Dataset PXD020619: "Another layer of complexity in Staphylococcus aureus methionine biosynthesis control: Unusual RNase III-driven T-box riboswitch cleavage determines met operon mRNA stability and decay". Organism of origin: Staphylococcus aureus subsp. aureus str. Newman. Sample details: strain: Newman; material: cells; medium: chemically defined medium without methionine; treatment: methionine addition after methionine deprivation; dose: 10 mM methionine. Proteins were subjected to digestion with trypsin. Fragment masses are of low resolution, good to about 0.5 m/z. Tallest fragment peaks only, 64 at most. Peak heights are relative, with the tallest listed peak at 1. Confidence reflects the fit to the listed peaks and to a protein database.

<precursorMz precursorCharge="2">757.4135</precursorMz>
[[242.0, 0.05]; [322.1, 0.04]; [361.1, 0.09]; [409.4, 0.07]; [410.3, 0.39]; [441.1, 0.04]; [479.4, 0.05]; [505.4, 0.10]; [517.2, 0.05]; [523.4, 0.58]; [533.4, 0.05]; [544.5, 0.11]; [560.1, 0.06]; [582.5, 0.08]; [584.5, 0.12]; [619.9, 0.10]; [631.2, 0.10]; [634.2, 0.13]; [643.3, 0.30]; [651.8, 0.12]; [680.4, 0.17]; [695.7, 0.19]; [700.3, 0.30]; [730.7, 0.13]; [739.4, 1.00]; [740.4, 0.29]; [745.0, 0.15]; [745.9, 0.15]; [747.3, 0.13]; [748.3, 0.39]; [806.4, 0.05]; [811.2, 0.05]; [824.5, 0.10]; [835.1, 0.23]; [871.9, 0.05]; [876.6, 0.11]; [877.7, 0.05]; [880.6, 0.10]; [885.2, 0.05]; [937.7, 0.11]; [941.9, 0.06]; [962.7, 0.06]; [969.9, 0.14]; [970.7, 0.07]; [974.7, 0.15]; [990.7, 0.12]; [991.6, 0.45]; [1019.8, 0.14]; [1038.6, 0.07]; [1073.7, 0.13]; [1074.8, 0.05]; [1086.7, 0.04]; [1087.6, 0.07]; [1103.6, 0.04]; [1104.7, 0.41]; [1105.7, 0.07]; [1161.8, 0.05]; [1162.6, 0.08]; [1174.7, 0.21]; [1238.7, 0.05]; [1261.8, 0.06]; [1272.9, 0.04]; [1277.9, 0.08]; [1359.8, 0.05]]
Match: NPQTGK(+8)EIDIPASK(+8)
Confidence in the match: 99%
Monoisotopic mass: 1512.8119 Da; Precursor error: +0.4 ppm; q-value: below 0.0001; Species: Staphylococcus aureus; Observed mass: 1512.812 Da; Order not shown by the fragments: G5-K6, E7-I8, P11-A12
Fragment assignments: 322.1 = b3-18; 410.3 = y4; 505.4 = y5-18; 523.4 = y5; 651.8 = y12(2+); 680.4 = b13(2+); 700.3 = y13(2+); 748.3 = precursor-18(2+); 876.6 = b8; 877.7 = b8+i; 880.6 = y8; 991.6 = b9; 1073.7 = y10; 1074.8 = y10+i; 1086.7 = b10-18; 1087.6 = b10-17; 1104.7 = b10; 1105.7 = b10+i; 1174.7 = y11; 1272.9 = b12; 1359.8 = b13